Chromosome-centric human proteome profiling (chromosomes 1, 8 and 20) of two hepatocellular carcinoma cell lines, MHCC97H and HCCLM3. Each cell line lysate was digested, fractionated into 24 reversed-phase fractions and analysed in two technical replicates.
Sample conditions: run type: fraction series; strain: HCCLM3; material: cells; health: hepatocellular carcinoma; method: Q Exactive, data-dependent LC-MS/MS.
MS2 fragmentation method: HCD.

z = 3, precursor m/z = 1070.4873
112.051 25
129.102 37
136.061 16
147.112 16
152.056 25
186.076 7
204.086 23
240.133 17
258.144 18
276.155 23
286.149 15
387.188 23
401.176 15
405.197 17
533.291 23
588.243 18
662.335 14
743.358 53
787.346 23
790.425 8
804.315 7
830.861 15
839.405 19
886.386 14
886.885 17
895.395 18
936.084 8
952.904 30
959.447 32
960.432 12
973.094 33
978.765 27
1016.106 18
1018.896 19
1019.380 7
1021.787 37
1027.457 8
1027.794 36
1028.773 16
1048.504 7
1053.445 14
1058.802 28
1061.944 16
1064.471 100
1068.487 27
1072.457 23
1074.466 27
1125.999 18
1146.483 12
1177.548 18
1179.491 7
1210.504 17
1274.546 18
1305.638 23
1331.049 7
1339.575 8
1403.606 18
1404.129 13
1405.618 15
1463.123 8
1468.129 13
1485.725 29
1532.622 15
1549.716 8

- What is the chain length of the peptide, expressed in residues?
  26 amino acid residues.

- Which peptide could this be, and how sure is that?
  1. ERDKEVSDDEAEEKEDKEEEKEKEEK [confident]

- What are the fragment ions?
  147.112 is y1 +K | 276.155 is y2 +E | 405.197 is y3 +E | 533.291 is y4 +K | 662.335 is y5 +E | 790.425 is y6 +K | 1048.504 is y8 +EE | 1177.548 is y9 +E | 1305.638 is y10 +K | 1549.716 is y12 +ED | 839.405 is y13++ +K | 1068.487 is y17++ | 1125.999 is y18++ +D | 286.149 is b2 +ER | 401.176 is b3 +D | 959.447 is b8 | 1074.466 is b9 +D | 1274.546 is b11 +EA | 1403.606 is b12 +E | 1532.622 is b13 +E | 830.861 is b14++ +K | 895.395 is b15++ +E | 952.904 is b16++ +D | 1210.504 is b20++ | 129.102 is y1-H2O | 258.144 is y2-H2O | 387.188 is y3-H2O | 886.386 is b15-H2O++ | 886.885 is b15-NH3++ | 1072.457 is b18-H2O++ | 1064.471 is parent-H2O+++

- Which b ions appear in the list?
  b2, b3, b8, b9, b11, b12, b13, b14, b15, b16 and b20.